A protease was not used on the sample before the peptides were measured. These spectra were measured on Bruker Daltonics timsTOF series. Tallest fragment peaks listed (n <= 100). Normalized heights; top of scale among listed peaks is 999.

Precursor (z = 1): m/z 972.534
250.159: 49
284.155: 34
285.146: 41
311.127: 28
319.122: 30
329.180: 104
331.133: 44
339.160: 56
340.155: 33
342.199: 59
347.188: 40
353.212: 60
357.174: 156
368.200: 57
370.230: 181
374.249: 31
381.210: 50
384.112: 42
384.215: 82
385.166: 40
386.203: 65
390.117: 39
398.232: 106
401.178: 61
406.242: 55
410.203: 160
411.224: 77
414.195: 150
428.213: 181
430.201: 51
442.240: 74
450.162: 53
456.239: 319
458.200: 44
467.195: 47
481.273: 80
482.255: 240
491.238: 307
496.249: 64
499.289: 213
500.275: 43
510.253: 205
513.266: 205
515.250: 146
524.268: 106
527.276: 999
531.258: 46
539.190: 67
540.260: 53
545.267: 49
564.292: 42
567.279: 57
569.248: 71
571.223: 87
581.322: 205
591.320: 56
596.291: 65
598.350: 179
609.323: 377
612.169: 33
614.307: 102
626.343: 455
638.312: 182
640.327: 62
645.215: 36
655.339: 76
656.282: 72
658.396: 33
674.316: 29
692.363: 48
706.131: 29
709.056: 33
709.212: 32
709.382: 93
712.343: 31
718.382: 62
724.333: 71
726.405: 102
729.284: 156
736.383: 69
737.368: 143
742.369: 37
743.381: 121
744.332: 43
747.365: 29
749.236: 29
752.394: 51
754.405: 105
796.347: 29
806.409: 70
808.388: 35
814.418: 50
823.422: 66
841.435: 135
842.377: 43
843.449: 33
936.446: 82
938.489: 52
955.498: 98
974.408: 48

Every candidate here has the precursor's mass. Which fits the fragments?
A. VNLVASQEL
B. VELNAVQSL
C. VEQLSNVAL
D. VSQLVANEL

B

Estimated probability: 99%
Peaks accounted for:
347.19,y3
342.20,b3
456.24,b4
527.28,b5
626.34,b6
754.41,b7
841.44,b8
329.18,y3-H2O
614.31,y6-NH3
726.41,y7-H2O
510.25,b5-NH3
609.32,b6-NH3
736.38,b7-H2O
737.37,b7-NH3
823.42,b8-H2O
499.29,a5
598.35,a6
955.50,prec-NH3
339.16,internal ELN-H2O
357.17,internal ELN
386.20,internal AVQS
398.23,internal LNAV
428.21,internal ELNA